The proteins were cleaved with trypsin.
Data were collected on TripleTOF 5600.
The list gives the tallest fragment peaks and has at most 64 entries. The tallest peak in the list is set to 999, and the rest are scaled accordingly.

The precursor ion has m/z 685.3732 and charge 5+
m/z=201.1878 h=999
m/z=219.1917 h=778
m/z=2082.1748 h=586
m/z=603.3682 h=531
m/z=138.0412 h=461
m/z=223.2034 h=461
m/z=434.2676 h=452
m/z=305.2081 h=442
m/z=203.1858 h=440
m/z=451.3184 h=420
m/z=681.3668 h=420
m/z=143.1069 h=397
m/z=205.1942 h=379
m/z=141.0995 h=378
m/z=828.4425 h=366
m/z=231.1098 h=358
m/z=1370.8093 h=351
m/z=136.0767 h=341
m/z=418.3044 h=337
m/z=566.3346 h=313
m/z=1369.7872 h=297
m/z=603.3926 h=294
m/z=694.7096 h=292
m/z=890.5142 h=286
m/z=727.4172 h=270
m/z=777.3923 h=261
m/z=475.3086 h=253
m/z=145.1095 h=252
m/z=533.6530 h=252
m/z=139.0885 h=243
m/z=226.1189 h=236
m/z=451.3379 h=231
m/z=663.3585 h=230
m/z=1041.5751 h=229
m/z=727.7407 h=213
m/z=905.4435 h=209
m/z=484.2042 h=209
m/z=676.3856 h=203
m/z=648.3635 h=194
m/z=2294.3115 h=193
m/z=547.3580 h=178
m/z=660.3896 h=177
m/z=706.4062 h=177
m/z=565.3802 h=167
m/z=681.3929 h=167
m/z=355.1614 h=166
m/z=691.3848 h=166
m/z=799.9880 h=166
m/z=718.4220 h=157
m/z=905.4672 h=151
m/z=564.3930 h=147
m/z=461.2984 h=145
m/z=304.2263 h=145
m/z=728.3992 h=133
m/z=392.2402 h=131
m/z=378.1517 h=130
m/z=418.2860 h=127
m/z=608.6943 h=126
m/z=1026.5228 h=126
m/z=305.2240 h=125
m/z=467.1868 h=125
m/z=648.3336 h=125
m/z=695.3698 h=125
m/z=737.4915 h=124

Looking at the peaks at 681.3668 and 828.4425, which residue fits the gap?
The gap comes to 147.0757. The residue that fits is phenylalanine (F), residue mass 147.0684.

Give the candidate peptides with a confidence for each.
  [+304.2054]-K[+304.2054]EGENK[+304.2054]PQEEVIATEFDDK[+304.2054] (prob. 0.98)

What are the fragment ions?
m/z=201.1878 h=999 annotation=unknown
m/z=219.1917 h=778 annotation=unknown
m/z=2082.1748 h=586 annotation=b10
m/z=603.3682 h=531 annotation=unknown
m/z=138.0412 h=461 annotation=unknown
m/z=223.2034 h=461 annotation=unknown
m/z=434.2676 h=452 annotation=unknown
m/z=305.2081 h=442 annotation=unknown
m/z=203.1858 h=440 annotation=unknown
m/z=451.3184 h=420 annotation=y1
m/z=681.3668 h=420 annotation=y3
m/z=143.1069 h=397 annotation=unknown
m/z=205.1942 h=379 annotation=unknown
m/z=141.0995 h=378 annotation=unknown
m/z=828.4425 h=366 annotation=y4
m/z=231.1098 h=358 annotation=unknown
m/z=1370.8093 h=351 annotation=unknown
m/z=136.0767 h=341 annotation=unknown
m/z=418.3044 h=337 annotation=unknown
m/z=566.3346 h=313 annotation=y2
m/z=1369.7872 h=297 annotation=unknown
m/z=603.3926 h=294 annotation=unknown
m/z=694.7096 h=292 annotation=unknown
m/z=890.5142 h=286 annotation=unknown
m/z=727.4172 h=270 annotation=unknown
m/z=777.3923 h=261 annotation=unknown
m/z=475.3086 h=253 annotation=unknown
m/z=145.1095 h=252 annotation=unknown
m/z=533.6530 h=252 annotation=b6^3
m/z=139.0885 h=243 annotation=unknown
m/z=226.1189 h=236 annotation=unknown
m/z=451.3379 h=231 annotation=unknown
m/z=663.3585 h=230 annotation=y3-H2O
m/z=1041.5751 h=229 annotation=b10^2
m/z=727.7407 h=213 annotation=b11^3
m/z=905.4435 h=209 annotation=unknown
m/z=484.2042 h=209 annotation=internal PQEE
m/z=676.3856 h=203 annotation=unknown
m/z=648.3635 h=194 annotation=unknown
m/z=2294.3115 h=193 annotation=b12
m/z=547.3580 h=178 annotation=unknown
m/z=660.3896 h=177 annotation=unknown
m/z=706.4062 h=177 annotation=unknown
m/z=565.3802 h=167 annotation=unknown
m/z=681.3929 h=167 annotation=unknown
m/z=355.1614 h=166 annotation=internal PQE
m/z=691.3848 h=166 annotation=unknown
m/z=799.9880 h=166 annotation=b6^2
m/z=718.4220 h=157 annotation=unknown
m/z=905.4672 h=151 annotation=unknown
m/z=564.3930 h=147 annotation=unknown
m/z=461.2984 h=145 annotation=unknown
m/z=304.2263 h=145 annotation=unknown
m/z=728.3992 h=133 annotation=unknown
m/z=392.2402 h=131 annotation=unknown
m/z=378.1517 h=130 annotation=unknown
m/z=418.2860 h=127 annotation=unknown
m/z=608.6943 h=126 annotation=b8^3
m/z=1026.5228 h=126 annotation=unknown
m/z=305.2240 h=125 annotation=unknown
m/z=467.1868 h=125 annotation=unknown
m/z=648.3336 h=125 annotation=unknown
m/z=695.3698 h=125 annotation=unknown
m/z=737.4915 h=124 annotation=unknown

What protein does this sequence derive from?
Dehydrin (Ahy_A07g036249, A0A445CFL9), residues 32 to 50 (not unique: other genes encoding it, 1).

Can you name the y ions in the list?
y1, y2, y3 and y4.

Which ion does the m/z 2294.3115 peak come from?
At m/z 2294.3115 the ion is b12, which denotes the first 12 residues (KEGENKPQEEVI), charge 1+.

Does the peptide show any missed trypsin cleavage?
The enzyme failed to cut after K1, giving a count of 1.